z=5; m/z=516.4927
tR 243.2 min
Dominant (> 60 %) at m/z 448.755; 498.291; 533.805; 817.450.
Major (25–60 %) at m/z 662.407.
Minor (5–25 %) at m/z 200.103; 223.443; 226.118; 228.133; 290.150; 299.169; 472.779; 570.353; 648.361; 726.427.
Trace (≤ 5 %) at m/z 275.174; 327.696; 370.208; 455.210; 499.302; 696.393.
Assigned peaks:
327.696  y5^2+
448.755  y7^2+
498.291  y8^2+
533.805  y9^2+
817.450  b8
499.302  y4-H2O
200.103  int GAA
455.210  int PLED
First choice: LGAADYLIKPLEDLAVLEHSVRR
Reliability: weak
Alternative assignments: none close
Neutral mass: 2577.427 Da

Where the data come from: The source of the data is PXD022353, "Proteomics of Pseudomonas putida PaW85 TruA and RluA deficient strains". organism=Pseudomonas putida KT2440. Sample details: strain: PaW85 (KT2440 isogenic); material: whole cells; genotype: truA deletion; medium: M9 glucose + casamino acids; time: mid-log phase. For digestion, trypsin was used. Spectra were acquired on LTQ Orbitrap XL.